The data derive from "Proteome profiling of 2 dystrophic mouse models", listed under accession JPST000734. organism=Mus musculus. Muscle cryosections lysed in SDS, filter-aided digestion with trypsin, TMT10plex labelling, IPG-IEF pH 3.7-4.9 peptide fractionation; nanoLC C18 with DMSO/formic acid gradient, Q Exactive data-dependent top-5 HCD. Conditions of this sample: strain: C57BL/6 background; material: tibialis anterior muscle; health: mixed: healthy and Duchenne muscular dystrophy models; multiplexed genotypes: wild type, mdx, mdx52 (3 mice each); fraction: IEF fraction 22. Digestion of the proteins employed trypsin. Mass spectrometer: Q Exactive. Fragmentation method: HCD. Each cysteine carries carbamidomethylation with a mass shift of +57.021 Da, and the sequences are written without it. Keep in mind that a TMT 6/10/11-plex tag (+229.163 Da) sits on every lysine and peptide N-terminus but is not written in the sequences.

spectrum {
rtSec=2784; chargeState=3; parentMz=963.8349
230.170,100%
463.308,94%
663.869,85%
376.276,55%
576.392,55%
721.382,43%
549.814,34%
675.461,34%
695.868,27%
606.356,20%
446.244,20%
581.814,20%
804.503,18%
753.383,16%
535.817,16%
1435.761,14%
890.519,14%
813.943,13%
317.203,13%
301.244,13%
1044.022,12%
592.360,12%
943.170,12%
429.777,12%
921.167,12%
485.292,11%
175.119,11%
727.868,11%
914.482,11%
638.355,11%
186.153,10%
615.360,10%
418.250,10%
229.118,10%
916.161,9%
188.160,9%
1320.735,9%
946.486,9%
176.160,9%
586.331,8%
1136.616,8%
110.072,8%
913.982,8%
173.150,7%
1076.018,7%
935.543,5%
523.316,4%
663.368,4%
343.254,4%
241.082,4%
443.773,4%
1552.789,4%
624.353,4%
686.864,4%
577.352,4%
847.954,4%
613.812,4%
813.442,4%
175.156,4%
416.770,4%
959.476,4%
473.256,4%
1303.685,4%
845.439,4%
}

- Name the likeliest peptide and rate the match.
  SEM(ox)KM(ox)EIDDLASNMEVISK (99%)

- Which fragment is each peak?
  intact tag (230.17) | b1 (317.20) | y1 (376.28) | a2 (418.25) | b2 (446.24) | y2 (463.31) | y3 (576.39) | b6²⁺ (613.81) | y4 (675.46) | b8²⁺ (727.87) | y5 (804.50) | y6 (935.54) | y8 (1136.62) | y10 (1320.74) | y11 (1435.76)

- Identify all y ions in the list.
  y1, y2, y3, y4, y5, y6, y8, y10 and y11.

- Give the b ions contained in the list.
  b1, b2, b6 and b8.

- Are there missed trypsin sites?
  missed=1; after K4.

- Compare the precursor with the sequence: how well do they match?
  Computed m/z 963.8336, giving +1.3 ppm error.